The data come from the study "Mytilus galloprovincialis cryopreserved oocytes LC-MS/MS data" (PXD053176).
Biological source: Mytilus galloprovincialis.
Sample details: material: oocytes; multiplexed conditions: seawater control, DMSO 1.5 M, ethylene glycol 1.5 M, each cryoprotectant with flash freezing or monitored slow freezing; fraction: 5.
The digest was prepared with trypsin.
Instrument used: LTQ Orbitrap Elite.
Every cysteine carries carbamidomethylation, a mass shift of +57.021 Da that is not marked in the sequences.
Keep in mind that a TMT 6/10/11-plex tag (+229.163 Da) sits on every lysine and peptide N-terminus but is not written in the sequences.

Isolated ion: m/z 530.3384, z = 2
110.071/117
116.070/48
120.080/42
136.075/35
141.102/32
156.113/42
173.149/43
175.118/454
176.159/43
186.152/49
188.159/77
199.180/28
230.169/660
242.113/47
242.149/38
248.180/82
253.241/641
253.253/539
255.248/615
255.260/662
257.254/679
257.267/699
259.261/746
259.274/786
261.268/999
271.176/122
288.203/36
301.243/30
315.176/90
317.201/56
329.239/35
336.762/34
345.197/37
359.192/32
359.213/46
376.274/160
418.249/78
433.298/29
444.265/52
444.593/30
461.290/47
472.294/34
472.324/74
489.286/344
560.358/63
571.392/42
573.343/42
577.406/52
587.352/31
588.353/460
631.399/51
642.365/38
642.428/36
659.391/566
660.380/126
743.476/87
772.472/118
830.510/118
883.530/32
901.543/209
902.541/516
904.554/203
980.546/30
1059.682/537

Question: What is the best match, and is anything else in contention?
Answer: STAVAIIR (prob. 99%)

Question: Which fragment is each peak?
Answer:
* 175.118 = y1
* 288.203 = y2
* 472.324 = y4
* 571.392 = y5
* 642.428 = y6
* 743.476 = y7
* 317.201 = b1
* 418.249 = b2
* 489.286 = b3
* 588.353 = b4
* 659.391 = b5
* 772.472 = b6
* 271.176 = y2-NH3
* 461.290 = a3
* 560.358 = a4
* 631.399 = a5
* 230.169 = intact tag

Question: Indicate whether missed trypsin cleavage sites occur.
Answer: None.

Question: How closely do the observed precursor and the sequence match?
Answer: Theoretical m/z 530.3398; mass error -2.7 ppm.